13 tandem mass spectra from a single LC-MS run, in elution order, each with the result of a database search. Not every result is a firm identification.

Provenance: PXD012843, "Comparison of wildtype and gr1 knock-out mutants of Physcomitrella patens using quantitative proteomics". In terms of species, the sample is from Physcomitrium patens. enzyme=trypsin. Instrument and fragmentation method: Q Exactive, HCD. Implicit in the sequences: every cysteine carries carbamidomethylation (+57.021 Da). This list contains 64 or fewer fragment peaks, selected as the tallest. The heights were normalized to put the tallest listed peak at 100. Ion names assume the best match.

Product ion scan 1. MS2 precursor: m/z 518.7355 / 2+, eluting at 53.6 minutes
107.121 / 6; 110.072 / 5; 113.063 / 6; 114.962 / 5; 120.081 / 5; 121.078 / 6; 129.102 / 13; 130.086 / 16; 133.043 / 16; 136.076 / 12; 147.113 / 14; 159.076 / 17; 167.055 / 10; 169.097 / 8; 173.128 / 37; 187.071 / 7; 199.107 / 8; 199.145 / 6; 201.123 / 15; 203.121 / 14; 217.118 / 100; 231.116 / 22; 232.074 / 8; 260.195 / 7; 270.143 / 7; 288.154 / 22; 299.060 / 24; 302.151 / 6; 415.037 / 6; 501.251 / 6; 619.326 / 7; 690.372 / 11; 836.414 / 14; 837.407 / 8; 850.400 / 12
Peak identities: 159.076 a2; 130.086 y1-NH3; 133.043 imm C(cam); 147.113 y1; 129.102 y1-H2O; 850.400 y7; 690.372 y6; 260.195 y2; 187.071 b2; 619.326 y5; 501.251 y4-NH3
Ranked matches: {"DACATEELK": 0.99}

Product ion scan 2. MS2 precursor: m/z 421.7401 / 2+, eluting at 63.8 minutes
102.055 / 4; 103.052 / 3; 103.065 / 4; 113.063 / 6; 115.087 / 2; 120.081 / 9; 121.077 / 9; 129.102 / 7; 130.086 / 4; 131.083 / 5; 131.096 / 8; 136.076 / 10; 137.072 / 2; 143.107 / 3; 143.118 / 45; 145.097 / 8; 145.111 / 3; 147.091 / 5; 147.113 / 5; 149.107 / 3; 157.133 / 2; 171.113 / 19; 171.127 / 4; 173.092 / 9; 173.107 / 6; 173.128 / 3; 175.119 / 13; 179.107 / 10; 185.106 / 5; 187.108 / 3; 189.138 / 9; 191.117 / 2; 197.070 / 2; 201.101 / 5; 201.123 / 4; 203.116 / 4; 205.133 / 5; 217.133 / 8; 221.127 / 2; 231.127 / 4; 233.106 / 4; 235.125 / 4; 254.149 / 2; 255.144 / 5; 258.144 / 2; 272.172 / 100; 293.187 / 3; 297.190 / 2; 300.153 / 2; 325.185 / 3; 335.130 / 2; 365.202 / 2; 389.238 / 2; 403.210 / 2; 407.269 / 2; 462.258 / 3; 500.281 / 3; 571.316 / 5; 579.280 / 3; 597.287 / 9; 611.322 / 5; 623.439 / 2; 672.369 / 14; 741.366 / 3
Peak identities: 272.172 y2; 143.118 a2; 171.113 b2; 672.369 y6; 175.119 y1; 173.092 int(TA); 145.097 int(TA-CO); 255.144 y2-NH3; 201.123 int(VT); 173.128 int(VT-CO); 325.185 b4-H2O; 500.281 y4; 254.149 b3-H2O; 300.153 int(ALD)
Ranked matches: {"AVTALDPR": 0.95}

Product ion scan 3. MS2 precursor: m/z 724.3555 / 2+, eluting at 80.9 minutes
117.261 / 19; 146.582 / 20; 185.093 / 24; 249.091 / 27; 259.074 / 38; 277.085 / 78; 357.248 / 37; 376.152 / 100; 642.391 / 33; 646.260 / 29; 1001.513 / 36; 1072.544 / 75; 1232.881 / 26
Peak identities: 376.152 b3; 277.085 b2; 1072.544 y10; 259.074 b2-H2O; 357.248 y3; 1001.513 y9; 642.391 y6; 249.091 a2; 185.093 int(PS)
Ranked matches: {"M(+15.99)EVATEEPSTPIK": 0.90}

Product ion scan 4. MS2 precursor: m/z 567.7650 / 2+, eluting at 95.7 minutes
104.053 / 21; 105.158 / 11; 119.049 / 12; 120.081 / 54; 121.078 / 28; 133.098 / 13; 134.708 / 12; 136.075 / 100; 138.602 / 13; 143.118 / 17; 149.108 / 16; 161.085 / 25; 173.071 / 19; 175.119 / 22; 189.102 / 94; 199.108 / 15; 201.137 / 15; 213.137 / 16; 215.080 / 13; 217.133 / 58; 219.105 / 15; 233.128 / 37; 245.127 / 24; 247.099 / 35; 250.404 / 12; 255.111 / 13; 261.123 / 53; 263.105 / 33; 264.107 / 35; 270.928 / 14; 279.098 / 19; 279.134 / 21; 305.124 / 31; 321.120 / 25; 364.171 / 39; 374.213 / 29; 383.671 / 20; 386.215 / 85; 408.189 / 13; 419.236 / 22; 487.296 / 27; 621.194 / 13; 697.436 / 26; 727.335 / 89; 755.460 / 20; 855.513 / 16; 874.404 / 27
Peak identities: 136.075 imm Y; 727.335 y6; 386.215 y3; 120.081 imm F; 261.123 b2; 364.171 y6++; 233.128 a2; 874.404 y7; 175.119 y1; 408.189 b3
Ranked matches: {"YPFPEDPNR": 0.90}

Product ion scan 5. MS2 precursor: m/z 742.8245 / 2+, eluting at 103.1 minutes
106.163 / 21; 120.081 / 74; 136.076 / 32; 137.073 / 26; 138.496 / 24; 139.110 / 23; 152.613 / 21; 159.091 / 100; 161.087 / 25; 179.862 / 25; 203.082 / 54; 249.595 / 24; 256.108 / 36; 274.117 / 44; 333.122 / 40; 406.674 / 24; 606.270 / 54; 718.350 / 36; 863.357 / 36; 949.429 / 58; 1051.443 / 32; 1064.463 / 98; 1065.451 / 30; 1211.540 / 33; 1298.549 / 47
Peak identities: 159.091 imm W; 1064.463 y11; 120.081 imm F; 949.429 y10; 606.270 y12++; 1298.549 y13; 274.117 b2; 718.350 y7; 256.108 b2-H2O; 1211.540 y12
Ranked matches: {"WSFDGSSTGQAEGR": 0.90}

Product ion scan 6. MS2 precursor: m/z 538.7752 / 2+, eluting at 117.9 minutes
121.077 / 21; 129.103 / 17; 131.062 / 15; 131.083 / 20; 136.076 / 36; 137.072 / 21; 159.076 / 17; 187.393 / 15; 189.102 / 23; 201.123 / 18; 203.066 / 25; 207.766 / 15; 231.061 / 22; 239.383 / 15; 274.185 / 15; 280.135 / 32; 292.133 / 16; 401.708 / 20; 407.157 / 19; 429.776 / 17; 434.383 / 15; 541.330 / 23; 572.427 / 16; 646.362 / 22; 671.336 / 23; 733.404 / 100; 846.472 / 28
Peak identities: 733.404 y6; 846.472 y7; 203.066 a2; 646.362 y5; 231.061 b2; 274.185 y2
Ranked matches: {"DDISCIVVR": 0.99}

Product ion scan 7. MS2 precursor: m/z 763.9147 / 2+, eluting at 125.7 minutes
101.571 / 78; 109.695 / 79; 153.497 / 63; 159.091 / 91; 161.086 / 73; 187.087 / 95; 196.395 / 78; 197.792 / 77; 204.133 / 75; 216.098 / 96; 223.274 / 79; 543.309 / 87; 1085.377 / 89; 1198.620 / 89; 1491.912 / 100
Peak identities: 216.098 b3; 1198.620 y12; 543.309 y5; 204.133 y2
Ranked matches: {"GSALAALQGTNPELGK": 0.90}

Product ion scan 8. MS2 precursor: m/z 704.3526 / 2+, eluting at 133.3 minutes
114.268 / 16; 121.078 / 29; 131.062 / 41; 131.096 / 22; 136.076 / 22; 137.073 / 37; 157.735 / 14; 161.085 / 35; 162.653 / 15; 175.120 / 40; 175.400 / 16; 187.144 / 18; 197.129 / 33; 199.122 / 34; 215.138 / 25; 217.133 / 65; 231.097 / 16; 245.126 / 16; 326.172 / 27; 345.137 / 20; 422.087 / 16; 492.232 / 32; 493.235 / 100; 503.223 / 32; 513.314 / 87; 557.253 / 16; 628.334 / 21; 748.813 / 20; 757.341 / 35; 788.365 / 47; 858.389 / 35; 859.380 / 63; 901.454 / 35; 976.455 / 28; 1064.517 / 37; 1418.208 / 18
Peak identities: 513.314 y4; 788.365 y6; 175.120 y1; 1064.517 y8; 901.454 y7; 197.129 b2-H2O; 326.172 b3-H2O; 215.138 b2; 136.076 imm Y; 628.334 y5; 187.144 a2
Ranked matches: {"ITEYLCDPLQR": 0.99}

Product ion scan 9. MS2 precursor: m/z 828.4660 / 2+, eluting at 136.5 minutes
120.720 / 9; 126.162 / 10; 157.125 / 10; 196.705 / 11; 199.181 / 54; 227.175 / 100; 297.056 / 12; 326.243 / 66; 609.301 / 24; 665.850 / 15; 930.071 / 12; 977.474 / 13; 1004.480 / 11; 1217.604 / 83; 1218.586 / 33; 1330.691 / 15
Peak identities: 227.175 b2; 1217.604 y11; 326.243 b3; 199.181 a2; 609.301 y11++; 1330.691 y12; 665.850 y12++
Ranked matches: {"IIVLPTNESSENLVK": 0.60}

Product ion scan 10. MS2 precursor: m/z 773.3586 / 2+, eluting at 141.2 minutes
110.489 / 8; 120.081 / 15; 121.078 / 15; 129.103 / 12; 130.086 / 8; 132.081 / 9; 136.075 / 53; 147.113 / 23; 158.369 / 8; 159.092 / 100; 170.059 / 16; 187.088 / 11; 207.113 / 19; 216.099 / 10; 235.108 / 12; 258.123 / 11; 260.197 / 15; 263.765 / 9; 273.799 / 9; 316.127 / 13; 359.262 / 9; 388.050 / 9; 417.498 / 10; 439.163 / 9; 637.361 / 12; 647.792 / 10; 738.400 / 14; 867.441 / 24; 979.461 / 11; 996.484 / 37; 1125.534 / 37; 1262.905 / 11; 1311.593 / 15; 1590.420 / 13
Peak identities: 159.092 imm W; 136.075 imm Y; 1125.534 y9; 996.484 y8; 867.441 y7; 147.113 y1; 207.113 a2; 260.197 y2; 1311.593 y10; 738.400 y6; 316.127 int(WE); 129.103 y1-H2O; 235.108 b2; 637.361 y5; 258.123 int(AW); 979.461 y8-NH3; 647.792 y10-NH3++; 359.262 y3; 130.086 y1-NH3
Ranked matches: {"YAWEEETDYVIK": 0.99}

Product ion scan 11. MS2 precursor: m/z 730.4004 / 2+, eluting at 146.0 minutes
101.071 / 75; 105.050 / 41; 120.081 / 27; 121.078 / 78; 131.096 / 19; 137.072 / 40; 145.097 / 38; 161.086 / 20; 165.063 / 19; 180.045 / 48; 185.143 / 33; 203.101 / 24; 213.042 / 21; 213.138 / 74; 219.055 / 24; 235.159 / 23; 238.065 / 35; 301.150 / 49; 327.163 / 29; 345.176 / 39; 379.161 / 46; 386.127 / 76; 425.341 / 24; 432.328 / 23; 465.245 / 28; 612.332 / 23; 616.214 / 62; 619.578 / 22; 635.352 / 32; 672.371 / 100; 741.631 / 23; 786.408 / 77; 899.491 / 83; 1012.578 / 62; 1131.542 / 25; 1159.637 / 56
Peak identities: 672.371 y6; 899.491 y8; 786.408 y7; 101.071 imm Q; 1012.578 y9; 1159.637 y10; 301.150 b3; 145.097 a2; 635.352 y11-H2O++; 120.081 imm F
Ranked matches: {"TAQFLLNPIEASR": 0.90}

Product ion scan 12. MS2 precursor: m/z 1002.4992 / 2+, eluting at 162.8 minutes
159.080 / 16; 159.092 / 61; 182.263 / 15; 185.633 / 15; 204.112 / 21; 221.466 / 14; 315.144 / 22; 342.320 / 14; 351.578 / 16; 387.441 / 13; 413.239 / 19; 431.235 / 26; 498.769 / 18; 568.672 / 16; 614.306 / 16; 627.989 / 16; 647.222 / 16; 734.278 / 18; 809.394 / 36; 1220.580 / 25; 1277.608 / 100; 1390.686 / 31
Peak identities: 1277.608 y12; 159.092 imm W; 1390.686 y13; 431.235 y4; 1220.580 y11; 315.144 b2; 413.239 int(GELL)
Ranked matches: {"WQGELLGPESLTFDAQGR": 0.90}

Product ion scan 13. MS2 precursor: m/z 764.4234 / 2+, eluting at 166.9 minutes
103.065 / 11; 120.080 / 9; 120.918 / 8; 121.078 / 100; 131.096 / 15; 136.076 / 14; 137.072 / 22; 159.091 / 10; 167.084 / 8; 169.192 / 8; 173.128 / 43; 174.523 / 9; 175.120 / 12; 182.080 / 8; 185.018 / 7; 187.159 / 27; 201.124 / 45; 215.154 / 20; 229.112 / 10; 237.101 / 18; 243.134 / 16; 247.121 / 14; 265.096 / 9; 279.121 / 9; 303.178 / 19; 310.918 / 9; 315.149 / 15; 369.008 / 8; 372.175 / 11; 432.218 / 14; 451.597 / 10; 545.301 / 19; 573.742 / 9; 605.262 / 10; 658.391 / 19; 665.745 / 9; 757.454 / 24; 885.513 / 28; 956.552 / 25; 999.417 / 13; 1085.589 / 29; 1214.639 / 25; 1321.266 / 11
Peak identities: 201.124 b2; 173.128 a2; 1085.589 y9; 885.513 y7; 956.552 y8; 1214.639 y10; 757.454 y6; 303.178 y2; 545.301 y4; 658.391 y5; 432.218 y3; 175.120 y1; 372.175 int(LEE)
Ranked matches: {"SLLEEAQVIIEQR": 0.99}